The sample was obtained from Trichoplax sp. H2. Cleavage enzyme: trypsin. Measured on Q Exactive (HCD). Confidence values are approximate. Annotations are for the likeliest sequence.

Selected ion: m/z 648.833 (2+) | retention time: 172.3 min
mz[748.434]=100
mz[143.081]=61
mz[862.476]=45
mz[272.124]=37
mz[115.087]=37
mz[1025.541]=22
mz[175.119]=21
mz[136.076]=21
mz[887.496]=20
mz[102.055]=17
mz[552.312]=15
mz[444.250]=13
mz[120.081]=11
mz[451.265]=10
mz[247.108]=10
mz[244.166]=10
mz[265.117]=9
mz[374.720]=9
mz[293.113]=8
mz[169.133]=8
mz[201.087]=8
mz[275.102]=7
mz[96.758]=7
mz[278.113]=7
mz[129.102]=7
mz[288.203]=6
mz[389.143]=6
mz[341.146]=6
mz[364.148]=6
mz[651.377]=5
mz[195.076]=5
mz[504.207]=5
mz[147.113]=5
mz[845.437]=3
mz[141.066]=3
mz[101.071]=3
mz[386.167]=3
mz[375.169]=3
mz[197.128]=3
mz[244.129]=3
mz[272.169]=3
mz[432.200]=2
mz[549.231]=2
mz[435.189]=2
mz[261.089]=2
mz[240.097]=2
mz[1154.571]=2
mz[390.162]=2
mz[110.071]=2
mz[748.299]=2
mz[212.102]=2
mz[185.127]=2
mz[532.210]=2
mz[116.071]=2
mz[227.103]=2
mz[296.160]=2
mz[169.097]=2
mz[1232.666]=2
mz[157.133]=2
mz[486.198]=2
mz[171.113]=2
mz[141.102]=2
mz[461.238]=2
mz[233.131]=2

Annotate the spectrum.
y1 +R = 175.119, y2 +I = 288.203, y3 +Y = 451.265, y4 +T = 552.312, y5 +V = 651.377, y6 +P = 748.434, y6²⁺ = 374.720, y7 +N = 862.476, y8 +Y = 1025.541, b2 +AA = 143.081, b3 +E = 272.124, b4 +Y = 435.189, b5 +N = 549.231, a2 = 115.087, a3 = 244.129, int(PV-CO) = 169.133, int(PV) = 197.128, int(AE) = 201.087, int(NP) = 212.102, int(TY-H2O) = 247.108, int(TY) = 265.117, int(EY-H2O) = 275.102, int(YN) = 278.113, int(EY) = 293.113, int(AEY) = 364.148, int(PVTY) = 461.238, int(EYNP) = 504.207, immonium E = 102.055, immonium Y = 136.076

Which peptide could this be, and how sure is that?
AAEYNPVTYIR
Assignment confidence: firm, 99%
Alternative assignments: n/a

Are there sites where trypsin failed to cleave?
None present.